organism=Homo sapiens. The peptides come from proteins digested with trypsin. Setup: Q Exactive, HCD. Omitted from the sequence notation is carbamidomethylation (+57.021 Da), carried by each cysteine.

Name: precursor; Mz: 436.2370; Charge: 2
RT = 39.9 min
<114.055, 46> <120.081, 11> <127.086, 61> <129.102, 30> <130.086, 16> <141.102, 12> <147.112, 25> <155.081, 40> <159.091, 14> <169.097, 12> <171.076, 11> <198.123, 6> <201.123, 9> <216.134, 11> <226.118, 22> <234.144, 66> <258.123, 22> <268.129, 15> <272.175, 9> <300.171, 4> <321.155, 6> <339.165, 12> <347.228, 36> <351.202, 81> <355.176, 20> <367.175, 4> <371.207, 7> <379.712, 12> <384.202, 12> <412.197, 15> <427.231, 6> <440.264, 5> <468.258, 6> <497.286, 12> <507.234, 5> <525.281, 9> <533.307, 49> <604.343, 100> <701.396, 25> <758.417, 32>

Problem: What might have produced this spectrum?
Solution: (+42.01)-AGPAWISK (near certain)

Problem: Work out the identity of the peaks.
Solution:
m/z 114.06: b1+
m/z 127.09: internal-GP-CO
m/z 129.10: y1-H2O+
m/z 130.09: y1-NH3+
m/z 141.10: internal-PA-CO
m/z 147.11: y1+
m/z 155.08: internal-GP
m/z 159.09: imm(W)
m/z 169.10: internal-PA
m/z 171.08: b2+
m/z 201.12: internal-IS
m/z 216.13: y2-H2O+
m/z 226.12: internal-GPA
m/z 234.14: y2+
m/z 258.12: internal-AW
m/z 268.13: b3+
m/z 272.18: internal-WI-CO
m/z 300.17: internal-WI
m/z 321.16: b4-H2O+
m/z 339.17: b4+
m/z 347.23: y3+
m/z 351.20: y6++
m/z 355.18: internal-PAW
m/z 371.21: internal-AWI
m/z 379.71: y7++
m/z 412.20: internal-GPAW
m/z 427.23: prec-H2O++
m/z 468.26: internal-PAWI
m/z 507.23: b5-H2O+
m/z 533.31: y4+
m/z 604.34: y5+
m/z 701.40: y6+
m/z 758.42: y7+